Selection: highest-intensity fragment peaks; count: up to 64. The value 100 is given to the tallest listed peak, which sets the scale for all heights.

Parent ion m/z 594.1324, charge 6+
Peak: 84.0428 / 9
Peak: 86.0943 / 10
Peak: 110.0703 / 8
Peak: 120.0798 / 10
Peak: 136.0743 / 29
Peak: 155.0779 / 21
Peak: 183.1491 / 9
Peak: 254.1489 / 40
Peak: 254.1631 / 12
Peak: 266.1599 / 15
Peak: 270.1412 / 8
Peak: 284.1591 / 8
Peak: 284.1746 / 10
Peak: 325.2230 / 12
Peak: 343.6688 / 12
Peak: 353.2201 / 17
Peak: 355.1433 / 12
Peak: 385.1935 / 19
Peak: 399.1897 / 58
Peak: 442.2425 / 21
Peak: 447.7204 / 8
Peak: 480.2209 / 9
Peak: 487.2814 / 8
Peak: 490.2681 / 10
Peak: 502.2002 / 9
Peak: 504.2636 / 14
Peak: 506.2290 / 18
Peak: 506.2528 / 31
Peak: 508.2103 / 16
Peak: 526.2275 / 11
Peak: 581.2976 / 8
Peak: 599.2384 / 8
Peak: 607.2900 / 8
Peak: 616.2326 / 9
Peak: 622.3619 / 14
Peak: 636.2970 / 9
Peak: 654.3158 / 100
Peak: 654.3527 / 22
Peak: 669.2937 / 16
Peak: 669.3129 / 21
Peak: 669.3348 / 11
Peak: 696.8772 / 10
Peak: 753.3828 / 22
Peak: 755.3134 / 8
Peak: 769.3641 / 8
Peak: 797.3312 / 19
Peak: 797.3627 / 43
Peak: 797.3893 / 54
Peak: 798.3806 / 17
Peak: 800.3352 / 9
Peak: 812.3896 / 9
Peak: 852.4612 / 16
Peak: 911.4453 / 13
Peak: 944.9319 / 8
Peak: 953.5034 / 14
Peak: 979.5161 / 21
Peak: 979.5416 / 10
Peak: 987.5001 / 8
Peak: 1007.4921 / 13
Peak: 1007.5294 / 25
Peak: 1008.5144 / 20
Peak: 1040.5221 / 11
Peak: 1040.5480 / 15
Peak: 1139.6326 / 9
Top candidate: RPHDYQPLPGMSENPSVYVPGVVSTVVPDSAHK
ID confidence: 90%
Precursor error: -1.6 ppm
Explained intensity: 54%
Bond coverage: 15 of 32
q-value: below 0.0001
Species: Homo sapiens
Neutral mass: 3558.751 Da
Residues whose order the peaks leave open: R1-P2, H3-D4, P9-G10, M11-V19, P20-V23, P28-D29, S30-A31, H32-K33
Peak assignments: [(86.09, "L/I immonium"), (110.07, "H immonium"), (136.07, "Y immonium"), (254.15, "internal-VPG"), (254.16, "b2"), (266.16, "y2-18"), (284.16, "internal-PSV"), (284.17, "y2"), (353.22, "internal-VPGV"), (399.19, "b6^2"), (442.24, "y4"), (447.72, "b7^2"), (502.20, "internal-PGMSE"), (504.26, "b8^2"), (506.25, "b4"), (581.30, "b10^2"), (654.32, "y6"), (669.31, "b5"), (696.88, "y14^2"), (753.38, "y7"), (797.36, "b6"), (852.46, "y8"), (944.93, "b17-17^2"), (953.50, "y9"), (979.52, "a8"), (1007.49, "b8"), (1040.55, "y10")]

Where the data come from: organism=Homo sapiens. Cleaved with trypsin. MS/MS acquired on TripleTOF 5600.